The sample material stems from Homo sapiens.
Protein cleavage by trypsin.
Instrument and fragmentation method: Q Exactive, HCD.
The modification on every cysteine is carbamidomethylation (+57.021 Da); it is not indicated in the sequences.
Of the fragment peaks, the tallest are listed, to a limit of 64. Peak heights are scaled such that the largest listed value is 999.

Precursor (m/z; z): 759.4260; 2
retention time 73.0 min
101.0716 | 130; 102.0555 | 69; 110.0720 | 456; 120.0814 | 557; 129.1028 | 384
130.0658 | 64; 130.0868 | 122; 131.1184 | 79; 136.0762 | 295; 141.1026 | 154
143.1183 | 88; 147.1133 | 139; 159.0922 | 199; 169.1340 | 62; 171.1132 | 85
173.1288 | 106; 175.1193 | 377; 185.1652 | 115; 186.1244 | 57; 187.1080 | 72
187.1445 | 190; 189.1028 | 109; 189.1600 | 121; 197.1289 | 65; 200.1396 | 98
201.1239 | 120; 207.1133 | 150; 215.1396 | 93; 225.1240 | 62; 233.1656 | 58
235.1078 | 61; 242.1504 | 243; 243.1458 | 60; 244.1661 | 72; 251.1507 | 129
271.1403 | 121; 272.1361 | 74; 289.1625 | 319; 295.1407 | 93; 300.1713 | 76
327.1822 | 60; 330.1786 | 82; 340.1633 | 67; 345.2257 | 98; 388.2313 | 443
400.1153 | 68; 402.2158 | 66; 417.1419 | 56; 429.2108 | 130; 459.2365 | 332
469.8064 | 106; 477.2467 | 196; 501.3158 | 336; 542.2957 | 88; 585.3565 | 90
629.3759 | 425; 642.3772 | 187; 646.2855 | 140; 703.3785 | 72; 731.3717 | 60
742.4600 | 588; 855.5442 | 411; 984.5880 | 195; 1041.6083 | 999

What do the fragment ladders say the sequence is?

Precursor m/z 759.4260, charge 2+, neutral mass 1516.837 Da.

y series, read from the C-terminus, beginning at water plus a proton (19.018):
y1 175.1193: +156.1015 = R
y2 289.1625: +114.0432 = N
y3 388.2313: +99.0688 = V
y4 501.3158: +113.0845 = L/I
y5 629.3759: +128.0601 = Q
y6 742.4600: +113.0841 = L/I
y7 855.5442: +113.0842 = L/I
y8 984.5880: +129.0438 = E
y9 1041.6083: +57.0203 = G
How far from the last y ion to MH+? 476.24 = a gap of unknown composition

From a start of one proton (1.007), the b ions read from the N-terminal end:
b2 235.1078: +234.1005 = possibly A + Y, or F + S, or H + P (order not shown)
b? 477.2467: +242.1389 = possibly E + L/I, or K + N (order not shown)

Combined: [234.1005 Da][242.1389 Da]GELLQLVNR. These steps give only the mass of each gap. L is written for L/I.

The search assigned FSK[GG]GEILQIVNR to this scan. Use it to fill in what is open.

234.1005 Da is FS, whose residues add up to 234.100.
242.1389 Da is K[GG], whose residues add up to 242.138.
The whole peptide comes to 1516.836 Da, against 1516.837 measured.

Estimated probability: 0.99
Peak identities: y9 at 1041.6083, y6 at 742.4600, F immonium at 120.0814, y3 at 388.2313, y5 at 629.3759, y7 at 855.5442, y1 at 175.1193, y4 at 501.3158, b3-H2O at 459.2365, y2 at 289.1625, internal LQ at 242.1504, b3 at 477.2467, y8 at 984.5880, y10++ at 642.3772, a2 at 207.1133, b5-NH3 at 646.2855, Q immonium at 101.0716, internal K[GG]GE at 429.2108, internal K[GG]GEI at 542.2957, internal SK[GG] at 330.1786, y2-NH3 at 272.1361, E immonium at 102.0555, b2 at 235.1078